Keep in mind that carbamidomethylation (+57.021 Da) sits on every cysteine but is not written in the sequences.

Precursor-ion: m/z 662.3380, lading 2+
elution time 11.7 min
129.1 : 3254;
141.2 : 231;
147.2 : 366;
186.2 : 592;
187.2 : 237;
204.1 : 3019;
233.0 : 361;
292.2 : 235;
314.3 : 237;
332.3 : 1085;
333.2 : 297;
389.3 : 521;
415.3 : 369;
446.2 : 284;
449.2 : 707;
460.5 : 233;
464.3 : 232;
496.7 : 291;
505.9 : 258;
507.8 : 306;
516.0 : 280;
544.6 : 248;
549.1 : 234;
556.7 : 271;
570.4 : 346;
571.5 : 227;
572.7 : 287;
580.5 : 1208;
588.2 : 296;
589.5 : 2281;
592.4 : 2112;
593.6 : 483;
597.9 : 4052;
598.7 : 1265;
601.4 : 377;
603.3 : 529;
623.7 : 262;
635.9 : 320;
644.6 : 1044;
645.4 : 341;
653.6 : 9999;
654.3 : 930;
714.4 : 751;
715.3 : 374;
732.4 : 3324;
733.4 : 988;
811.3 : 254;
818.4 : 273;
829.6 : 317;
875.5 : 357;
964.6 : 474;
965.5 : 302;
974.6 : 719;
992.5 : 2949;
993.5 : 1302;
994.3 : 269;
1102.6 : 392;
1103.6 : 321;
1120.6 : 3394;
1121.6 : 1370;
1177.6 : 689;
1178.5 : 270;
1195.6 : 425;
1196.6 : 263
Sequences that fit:
- EYRGPEPYKGK (confidence 99%)
PTMs: none; Error: -0.3 ppm; Neutral mass: 1322.661 Da; Order not shown by the fragments: Y2-R3, P7-Y8
Peak assignments: 129.1 y(1)-H2O+ | 147.2 y(1)+ | 186.2 y(2)-H2O+ | 204.1 y(2)+ | 314.3 y(3)-H2O+ | 332.3 y(3)+ | 449.2 b(3)+ | 580.5 b(10)-H2O++ | 592.4 y(5)+ | 597.9 y(10)++ | 603.3 b(5)+ | 653.6 precursor-H2O++ | 714.4 b(6)-H2O+ | 732.4 b(6)+ | 733.4 b(6)+ 13C | 811.3 b(7)-H2O+ | 818.4 y(7)+ | 875.5 y(8)+ | 974.6 b(8)-H2O+ | 992.5 b(8)+ | 993.5 b(8)+ 13C | 1102.6 b(9)-H2O+ | 1120.6 b(9)+ | 1121.6 b(9)+ 13C

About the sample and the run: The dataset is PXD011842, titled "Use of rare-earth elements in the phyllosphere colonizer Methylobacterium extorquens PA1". Taxon: Methylorubrum extorquens PA1. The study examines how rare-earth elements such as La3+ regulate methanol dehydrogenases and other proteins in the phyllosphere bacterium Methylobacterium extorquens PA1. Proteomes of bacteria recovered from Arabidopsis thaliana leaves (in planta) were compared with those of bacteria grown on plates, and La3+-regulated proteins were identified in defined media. Sample conditions: strain: PA1; material: bacterial cells. The proteins had been digested by trypsin. The peptide ions were fragmented by HCD; the mass spectrometer was Orbitrap Fusion. Fragments were measured at unit resolution, so match them within 0.5 m/z.